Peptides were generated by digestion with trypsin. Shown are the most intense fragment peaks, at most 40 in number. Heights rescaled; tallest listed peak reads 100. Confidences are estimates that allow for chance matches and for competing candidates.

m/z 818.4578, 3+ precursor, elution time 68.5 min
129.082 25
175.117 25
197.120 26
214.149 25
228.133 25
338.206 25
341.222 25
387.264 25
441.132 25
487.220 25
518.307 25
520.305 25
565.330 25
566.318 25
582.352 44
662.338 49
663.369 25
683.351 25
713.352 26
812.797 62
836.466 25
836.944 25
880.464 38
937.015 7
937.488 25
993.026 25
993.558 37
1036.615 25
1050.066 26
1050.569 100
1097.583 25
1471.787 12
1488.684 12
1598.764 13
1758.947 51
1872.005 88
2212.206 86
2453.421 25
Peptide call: QILNILSTLGLRPSVADC[Carbamidomethyl]DIVR [highly likely]
Mods: carbamidomethylation on C18; Matched intensity: 58%; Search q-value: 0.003; Measured neutral mass: 2452.352 Da
Interpreted peaks:
1872.005 → y17
2212.206 → y20
812.797 → precursor-NH3 3+
1758.947 → y16
662.338 → y5
582.352 → b5
1050.066 → y19 2+
129.082 → y2-NH3 2+
175.117 → y1
214.149 → a2
228.133 → int. LN
338.206 → b3-NH3
341.222 → int. ILN
387.264 → y3
565.330 → b5-NH3
836.466 → y15 2+
993.026 → y18 2+
1036.615 → b10-NH3
1097.583 → y20-H2O 2+